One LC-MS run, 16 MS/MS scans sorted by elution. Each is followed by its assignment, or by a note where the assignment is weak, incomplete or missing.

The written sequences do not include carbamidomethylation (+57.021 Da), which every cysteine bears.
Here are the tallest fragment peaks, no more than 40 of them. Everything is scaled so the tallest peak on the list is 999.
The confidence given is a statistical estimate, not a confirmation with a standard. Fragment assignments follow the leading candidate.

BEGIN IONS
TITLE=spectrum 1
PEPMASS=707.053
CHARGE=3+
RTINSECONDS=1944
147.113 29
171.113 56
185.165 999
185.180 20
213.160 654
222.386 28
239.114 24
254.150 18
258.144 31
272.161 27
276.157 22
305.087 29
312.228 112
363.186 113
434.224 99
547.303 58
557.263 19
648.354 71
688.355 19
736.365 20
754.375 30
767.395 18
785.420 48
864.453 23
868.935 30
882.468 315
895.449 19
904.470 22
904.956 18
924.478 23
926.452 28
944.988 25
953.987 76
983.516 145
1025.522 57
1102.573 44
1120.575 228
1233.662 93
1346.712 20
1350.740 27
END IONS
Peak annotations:
147.113	y1
276.157	y2
363.186	y3
434.224	y4
547.303	y5
648.354	y6
785.420	y7
882.468	y8
983.516	y9
1120.575	y10
1233.662	y11
868.935	y16++
904.470	y17++
953.987	y18++
213.160	b2
312.228	b3
258.144	y2-H2O
767.395	y7-H2O
864.453	y8-H2O
1102.573	y10-H2O
895.449	y17-H2O++
944.988	y18-H2O++
185.165	a2
171.113	int(VA)
239.114	int(HT)
254.150	int(VAT-H2O)
272.161	int(VAT)
Candidates, best first:
1. VIVATS[Formyl]SSLLHTPHTLASEK 0.25
2. VIVATSS[Formyl]SLLHTPHTLASEK 0.25
3. VIVATSSS[Formyl]LLHTPHTLASEK 0.25
4. VIVAT[Formyl]SSSLLHTPHTLASEK 0.10
The site of the modification is ambiguous.

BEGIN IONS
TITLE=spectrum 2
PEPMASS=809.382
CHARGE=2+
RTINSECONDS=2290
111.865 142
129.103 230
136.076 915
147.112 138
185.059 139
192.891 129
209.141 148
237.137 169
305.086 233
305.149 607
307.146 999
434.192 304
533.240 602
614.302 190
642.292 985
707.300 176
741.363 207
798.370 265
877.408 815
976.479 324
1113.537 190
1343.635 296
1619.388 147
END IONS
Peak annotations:
147.112	y1
307.146	y2
533.240	y4
707.300	y6
877.408	y8
976.479	y9
1113.537	y10
305.149	b2
434.192	b3
642.292	b5
741.363	b6
798.370	b7
129.103	y1-H2O
209.141	int(HV-CO)
237.137	int(HV)
136.076	immonium Y
Candidates, best first:
1. [Formyl]-IYEAHVGISSPECK 0.85
2. something unlisted 0.15
Cleavages seen: 10 of 13

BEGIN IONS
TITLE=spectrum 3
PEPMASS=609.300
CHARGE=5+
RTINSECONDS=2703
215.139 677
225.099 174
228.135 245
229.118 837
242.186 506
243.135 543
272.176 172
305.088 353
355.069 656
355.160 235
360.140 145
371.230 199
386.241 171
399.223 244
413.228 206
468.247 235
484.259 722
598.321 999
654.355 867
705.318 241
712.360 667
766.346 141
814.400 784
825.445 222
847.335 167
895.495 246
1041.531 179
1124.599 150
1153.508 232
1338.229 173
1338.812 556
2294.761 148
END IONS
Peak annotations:
413.228	y3
484.259	y4
654.355	y6
814.400	y7
1153.508	y10
242.186	b2
371.230	b3
360.140	int(EET)
Candidates, best first:
1. LKELIDSQNLDLEETFDSHCGIAHTR isolated at M+1 0.80
2. LKELIDSQN[Deamidated]LDLEETFDSHCGIAHTR 0.10
3. something unlisted 0.10
The extra dalton could be deamidation or an isotope peak.

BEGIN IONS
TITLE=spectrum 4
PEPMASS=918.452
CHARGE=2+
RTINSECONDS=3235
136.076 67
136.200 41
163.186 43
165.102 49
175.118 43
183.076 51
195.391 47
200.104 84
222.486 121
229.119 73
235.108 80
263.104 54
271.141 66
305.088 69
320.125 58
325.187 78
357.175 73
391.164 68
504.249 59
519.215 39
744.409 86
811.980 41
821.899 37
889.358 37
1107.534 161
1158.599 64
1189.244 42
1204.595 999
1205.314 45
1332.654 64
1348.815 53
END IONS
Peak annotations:
175.118	y1
1107.534	y11
1204.595	y12
1332.654	y13
357.175	b4
504.249	b5
229.119	int(ID)
235.108	int(YA)
263.104	int(DF)
391.164	int(DFQ)
136.076	immonium Y
Candidates, best first:
1. GAIDFQPPS[Formyl]TGLGTYAGR 0.20
2. GAIDFQPPSTGLGT[Formyl]YAGR 0.10
3. GAIDFQPPST[Formyl]GLGTYAGR 0.05
4. something unlisted 0.65
The site of the modification is ambiguous.

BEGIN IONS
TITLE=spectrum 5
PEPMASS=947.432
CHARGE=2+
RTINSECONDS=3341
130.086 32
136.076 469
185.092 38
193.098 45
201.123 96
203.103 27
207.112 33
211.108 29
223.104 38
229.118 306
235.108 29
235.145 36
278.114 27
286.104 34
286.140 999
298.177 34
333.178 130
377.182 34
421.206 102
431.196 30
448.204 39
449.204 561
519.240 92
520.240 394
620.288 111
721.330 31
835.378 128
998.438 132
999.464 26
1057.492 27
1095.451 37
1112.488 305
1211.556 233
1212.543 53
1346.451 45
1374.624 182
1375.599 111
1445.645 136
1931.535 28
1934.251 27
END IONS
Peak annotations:
333.178	y3
448.204	y4
519.240	y5
620.288	y6
721.330	y7
835.378	y8
998.438	y9
1112.488	y10
1211.556	y11
1374.624	y12
1445.645	y13
229.118	b2
286.140	b3
449.204	b4
520.240	b5
1375.599	b12
130.086	y1-NH3
1095.451	y10-NH3
211.108	b2-H2O
431.196	b4-H2O
201.123	a2
421.206	a4
185.092	int(TT-H2O)
203.103	int(TT)
207.112	int(YA-CO)
235.108	int(YA)
278.114	int(NY)
377.182	int(YVN)
136.076	immonium Y
Candidates, best first:
1. [Formyl]-SLGYAYVNYNTTADGEK 0.90
Cleavages seen: 13 of 16

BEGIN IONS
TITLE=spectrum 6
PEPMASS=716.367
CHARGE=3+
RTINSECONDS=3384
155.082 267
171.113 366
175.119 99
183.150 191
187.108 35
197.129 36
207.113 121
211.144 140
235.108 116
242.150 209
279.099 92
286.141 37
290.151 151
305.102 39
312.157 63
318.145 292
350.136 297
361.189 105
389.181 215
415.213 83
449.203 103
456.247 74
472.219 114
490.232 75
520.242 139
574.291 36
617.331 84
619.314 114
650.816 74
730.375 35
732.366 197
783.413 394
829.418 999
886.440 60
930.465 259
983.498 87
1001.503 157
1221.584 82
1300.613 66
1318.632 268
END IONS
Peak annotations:
175.119	y1
732.366	y6
829.418	y7
415.213	y7++
930.465	y8
1001.503	y9
1221.584	y11
1318.632	y12
171.113	b2
242.150	b3
520.242	b5
619.314	b6
983.498	y9-H2O
650.816	y12-H2O++
155.082	int(PG)
183.150	int(PI-CO)
197.129	int(VP)
207.113	int(AY-CO)
211.144	int(PI)
235.108	int(AY)
279.099	int(YD)
312.157	int(DVP)
318.145	int(PGY)
350.136	int(AYD)
389.181	int(PGYA)
449.203	int(VAYD)
490.232	int(PGYAT)
Candidates, best first:
1. AVAYDVPIPGYATPS[Formyl]TNNLR 0.85
2. something unlisted 0.15
Cleavages seen: 11 of 19

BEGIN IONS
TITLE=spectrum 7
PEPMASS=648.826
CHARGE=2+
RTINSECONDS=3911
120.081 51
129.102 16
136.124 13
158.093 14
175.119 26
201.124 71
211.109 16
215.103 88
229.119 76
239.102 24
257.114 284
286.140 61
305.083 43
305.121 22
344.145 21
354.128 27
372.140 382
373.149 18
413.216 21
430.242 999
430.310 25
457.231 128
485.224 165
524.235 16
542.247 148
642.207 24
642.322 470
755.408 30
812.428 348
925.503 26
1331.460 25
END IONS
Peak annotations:
175.119	y1
430.242	y4
642.322	y6
755.408	y7
812.428	y8
925.503	y9
257.114	b2
372.140	b3
485.224	b4
542.247	b5
158.093	y1-NH3
413.216	y4-NH3
239.102	b2-H2O
354.128	b3-H2O
524.235	b5-H2O
229.119	a2
344.145	a3
457.231	a4
215.103	int(VD)
286.140	int(DIG)
Candidates, best first:
1. [Formyl]-EVDIGIPDPTGR 0.90
Cleavages seen: 7 of 11

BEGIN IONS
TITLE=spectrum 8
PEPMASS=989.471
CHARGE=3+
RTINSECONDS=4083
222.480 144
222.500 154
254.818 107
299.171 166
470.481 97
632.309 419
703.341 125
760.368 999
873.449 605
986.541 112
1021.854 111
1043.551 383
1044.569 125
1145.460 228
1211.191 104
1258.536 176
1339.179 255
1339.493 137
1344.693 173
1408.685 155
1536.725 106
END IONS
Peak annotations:
632.309	y6
703.341	y7
760.368	y8
873.449	y9
986.541	y10
1043.551	y11
1408.685	y14
1145.460	b10
1258.536	b11
1344.693	y14-CH4SO
299.171	int(AIN)
Candidates, best first:
1. YSHDNDNEVAINAIFAM[Oxidation]GLLGAGTNNAR isolated at M+2 0.80
2. YSHDNDNEVAIN[Deamidated]AIFAM[Oxidation]GLLGAGTNNAR isolated at M+1 0.10
The extra dalton could be deamidation or an isotope peak.

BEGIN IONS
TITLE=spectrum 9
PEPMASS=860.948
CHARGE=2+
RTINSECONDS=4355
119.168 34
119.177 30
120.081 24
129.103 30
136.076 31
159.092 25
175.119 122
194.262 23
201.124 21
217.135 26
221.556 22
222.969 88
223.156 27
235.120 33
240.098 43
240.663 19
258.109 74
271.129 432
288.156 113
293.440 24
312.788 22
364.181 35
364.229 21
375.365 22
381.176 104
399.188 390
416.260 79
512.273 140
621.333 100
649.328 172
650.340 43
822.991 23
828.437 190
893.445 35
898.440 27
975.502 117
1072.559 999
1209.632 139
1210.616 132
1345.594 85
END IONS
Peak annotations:
175.119	y1
416.260	y3
828.437	y6
975.502	y7
1072.559	y8
1209.632	y9
271.129	b2
399.188	b3
512.273	b4
649.328	b5
893.445	b7
381.176	b3-H2O
621.333	a5
235.120	int(HP)
240.098	int(EQ-H2O)
258.109	int(EQ)
120.081	immonium F
159.092	immonium W
Candidates, best first:
1. [Formyl]-IEQLHPFPWEQLR 0.90
Cleavages seen: 8 of 12

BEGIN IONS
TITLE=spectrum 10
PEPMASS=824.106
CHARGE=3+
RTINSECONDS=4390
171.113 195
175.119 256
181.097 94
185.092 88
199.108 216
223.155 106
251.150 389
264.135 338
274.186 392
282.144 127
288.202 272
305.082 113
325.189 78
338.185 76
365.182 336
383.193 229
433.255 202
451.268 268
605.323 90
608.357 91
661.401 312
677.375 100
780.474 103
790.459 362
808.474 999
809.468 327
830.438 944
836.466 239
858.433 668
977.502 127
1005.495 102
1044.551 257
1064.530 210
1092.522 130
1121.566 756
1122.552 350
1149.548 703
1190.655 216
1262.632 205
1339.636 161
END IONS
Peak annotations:
175.119	y1
288.202	y2
605.323	y5
830.438	y7
977.502	y8
1092.522	y9
1149.548	y10
1262.632	y11
251.150	b2
338.185	b3
451.268	b4
661.401	b6
808.474	b7
433.255	b4-H2O
790.459	b7-H2O
1190.655	b11-H2O
223.155	a2
780.474	a7
171.113	int(IG)
181.097	int(PT-H2O)
199.108	int(PT)
Candidates, best first:
1. HLSLPLFPTTTIGS[Formyl]FPQTSEIR 0.80
2. something unlisted 0.20

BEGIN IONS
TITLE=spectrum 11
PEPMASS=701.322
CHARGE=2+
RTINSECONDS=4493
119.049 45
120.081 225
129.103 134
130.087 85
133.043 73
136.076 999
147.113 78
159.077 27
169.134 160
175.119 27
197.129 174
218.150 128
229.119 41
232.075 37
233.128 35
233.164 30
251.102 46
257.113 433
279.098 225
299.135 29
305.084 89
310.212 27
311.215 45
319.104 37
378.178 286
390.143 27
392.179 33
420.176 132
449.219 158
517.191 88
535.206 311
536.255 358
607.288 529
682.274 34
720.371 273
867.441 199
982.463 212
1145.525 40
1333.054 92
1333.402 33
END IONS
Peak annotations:
147.113	y1
218.150	y2
378.178	y3
449.219	y4
536.255	y5
607.288	y6
720.371	y7
867.441	y8
982.463	y9
1145.525	y10
257.113	b2
420.176	b3
535.206	b4
682.274	b5
129.103	y1-H2O
130.087	y1-NH3
517.191	b4-H2O
229.119	a2
392.179	a3
159.077	int(AS)
232.075	int(AC)
251.102	int(YD-CO)
279.098	int(YD)
319.104	int(SAC)
390.143	int(ASAC)
120.081	immonium F
133.043	immonium C(cam)
136.076	immonium Y
Candidates, best first:
1. [Formyl]-EVYDFLASACAK 0.90
Cleavages seen: 10 of 11

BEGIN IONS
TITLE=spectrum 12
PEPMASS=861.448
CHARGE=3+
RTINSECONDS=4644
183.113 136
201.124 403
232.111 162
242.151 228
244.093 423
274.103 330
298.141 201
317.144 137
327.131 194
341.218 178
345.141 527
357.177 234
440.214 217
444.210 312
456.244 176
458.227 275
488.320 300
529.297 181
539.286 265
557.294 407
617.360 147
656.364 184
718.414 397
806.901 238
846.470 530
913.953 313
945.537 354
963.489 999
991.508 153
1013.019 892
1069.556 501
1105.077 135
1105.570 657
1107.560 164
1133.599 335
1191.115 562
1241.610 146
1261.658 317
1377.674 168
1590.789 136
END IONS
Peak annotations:
963.489	y20++
1013.019	y21++
1069.556	y22++
357.177	b4
444.210	b5
557.294	b6
656.364	b7
539.286	b6-H2O
529.297	a6
242.151	int(LAG)
341.218	int(VLAG)
345.141	int(GAES)
Candidates, best first:
1. VGAESIVLAGGAQAVAAM[Oxidation]AYGTESITK isolated at M+1 0.60
2. something unlisted 0.40

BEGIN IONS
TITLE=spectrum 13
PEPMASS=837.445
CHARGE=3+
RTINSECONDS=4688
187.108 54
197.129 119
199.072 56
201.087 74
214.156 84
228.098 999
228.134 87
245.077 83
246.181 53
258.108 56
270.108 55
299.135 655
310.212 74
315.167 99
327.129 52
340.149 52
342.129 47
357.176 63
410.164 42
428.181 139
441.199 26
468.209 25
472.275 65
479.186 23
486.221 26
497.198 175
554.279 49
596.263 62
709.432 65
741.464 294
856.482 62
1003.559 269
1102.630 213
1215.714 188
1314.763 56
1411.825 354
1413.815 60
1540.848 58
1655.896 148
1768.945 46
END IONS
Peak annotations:
246.181	y2
472.275	y4
741.464	y6
856.482	y7
1003.559	y8
1102.630	y9
1215.714	y10
1314.763	y11
1411.825	y12
1540.848	y13
1655.896	y14
228.098	b3
299.135	b4
428.181	b5
410.164	b5-H2O
497.198	b6-H2O
596.263	b7-H2O
187.108	int(SV)
197.129	int(PV)
201.087	int(AE)
228.134	int(VQ)
245.077	int(DE)
258.108	int(GAE)
310.212	int(PVL)
315.167	int(SVQ)
342.129	int(DEP)
357.176	int(QID)
441.199	int(DEPV)
486.221	int(QIDE)
Candidates, best first:
1. [Formyl]-AAGAESVQIDEPVLVFDLRPEVK 0.90
Cleavages seen: 14 of 22

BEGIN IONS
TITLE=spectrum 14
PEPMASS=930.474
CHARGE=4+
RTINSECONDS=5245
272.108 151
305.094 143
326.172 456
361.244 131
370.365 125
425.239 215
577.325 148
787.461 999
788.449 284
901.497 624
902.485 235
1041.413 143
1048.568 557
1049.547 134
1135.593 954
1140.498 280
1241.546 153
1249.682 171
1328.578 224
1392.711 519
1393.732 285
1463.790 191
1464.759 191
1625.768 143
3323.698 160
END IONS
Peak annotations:
361.244	y3
577.325	y5
787.461	y7
901.497	y8
1048.568	y9
1135.593	y10
1392.711	y13
1463.790	y14
1140.498	b11
1241.546	b12
1328.578	b13
326.172	int(PDL)
425.239	int(PDLV)
Candidates, best first:
1. NDGNPATHSFVTSPDLVVAMSIAGSLSFNPLTDTLK isolated at M+2 0.90
Cleavages seen: 11 of 35

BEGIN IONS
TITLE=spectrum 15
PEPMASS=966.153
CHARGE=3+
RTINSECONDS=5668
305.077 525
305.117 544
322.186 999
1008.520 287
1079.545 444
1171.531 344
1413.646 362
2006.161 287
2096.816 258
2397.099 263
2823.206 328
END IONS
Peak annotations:
322.186	y2
1171.531	y9
1413.646	y11
1008.520	b9
1079.545	b10
Candidates, best first:
1. SPLM[Oxidation]STYLVAFVVGELNYIETNDFR isolated at M+2 0.60
2. something unlisted 0.40

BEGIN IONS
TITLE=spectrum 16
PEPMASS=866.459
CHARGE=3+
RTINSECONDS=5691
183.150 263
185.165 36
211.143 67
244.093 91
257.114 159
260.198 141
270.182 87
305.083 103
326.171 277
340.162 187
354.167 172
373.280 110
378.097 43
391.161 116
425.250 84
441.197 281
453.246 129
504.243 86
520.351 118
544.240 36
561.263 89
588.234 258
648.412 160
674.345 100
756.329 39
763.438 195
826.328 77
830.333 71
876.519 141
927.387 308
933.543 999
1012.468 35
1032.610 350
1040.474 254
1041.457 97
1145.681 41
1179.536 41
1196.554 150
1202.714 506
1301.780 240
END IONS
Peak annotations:
260.198	y2
373.280	y3
520.351	y4
648.412	y5
763.438	y6
876.519	y7
933.543	y8
1032.610	y9
1145.681	y10
1202.714	y11
1301.780	y12
257.114	b2
354.167	b3
826.328	b7-H2O
326.171	a3
183.150	int(PI-CO)
211.143	int(PI)
244.093	int(DQ)
270.182	int(IVG)
340.162	int(PAGN)
378.097	int(DDM[Oxidation])
391.161	int(DQF)
441.197	int(PIDD)
453.246	int(PAGNI)
504.243	int(IDQF)
588.234	int(PIDDM[Oxidation])
Candidates, best first:
1. [Formyl]-VEPIDDM[Oxidation]PAGNIVGLVGIDQFLLK 0.90
Cleavages seen: 13 of 23

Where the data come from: Taxon: Sordaria macrospora. Recorded for this sample: genotype: wild type; medium: SWG medium. Proteolysis was carried out with trypsin. The instrument was Q Exactive HF, and the fragmentation method was HCD.